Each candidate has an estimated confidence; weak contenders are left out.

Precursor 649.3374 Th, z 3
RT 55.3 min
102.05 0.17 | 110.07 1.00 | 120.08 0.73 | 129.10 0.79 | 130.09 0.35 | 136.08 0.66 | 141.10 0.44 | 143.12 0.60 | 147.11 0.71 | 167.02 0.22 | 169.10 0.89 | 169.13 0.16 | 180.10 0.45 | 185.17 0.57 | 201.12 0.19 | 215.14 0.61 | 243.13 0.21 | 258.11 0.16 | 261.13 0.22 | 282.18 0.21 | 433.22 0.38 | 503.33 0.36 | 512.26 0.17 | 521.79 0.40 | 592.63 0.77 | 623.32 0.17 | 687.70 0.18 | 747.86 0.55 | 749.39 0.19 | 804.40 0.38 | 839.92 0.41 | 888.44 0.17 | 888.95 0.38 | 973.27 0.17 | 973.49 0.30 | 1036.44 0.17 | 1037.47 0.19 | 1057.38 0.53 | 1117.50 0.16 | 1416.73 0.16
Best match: GIPALIENDHHMN[Deamidated]SIRK, probability 99%
Modifications: deamidation on N13
Theoretical neutral mass: 1944.9840 Da
Error: +3.3 ppm
Intensity explained: 44%
From protein: Glycogen debranching enzyme (AGL, P35573)
Protein's organism: Homo sapiens
Neutral mass: 1944.990 Da
Fragment ions:
  102.05 imm E
  110.07 imm H
  129.10 y1-18
  130.09 y1-17
  143.12 a2
  147.11 y1
  282.18 internal-IPA
  503.33 y4
  512.26 y8^2
  592.63 y15^3
  747.86 y12^2
  749.39 y6
  804.40 y13^2
  839.92 y14^2
  888.44 y15^2

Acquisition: The sample analysed here came from Homo sapiens. Experimental condition: method: Q Exactive, LC-MS/MS. The protease used was trypsin. Fragmented using HCD.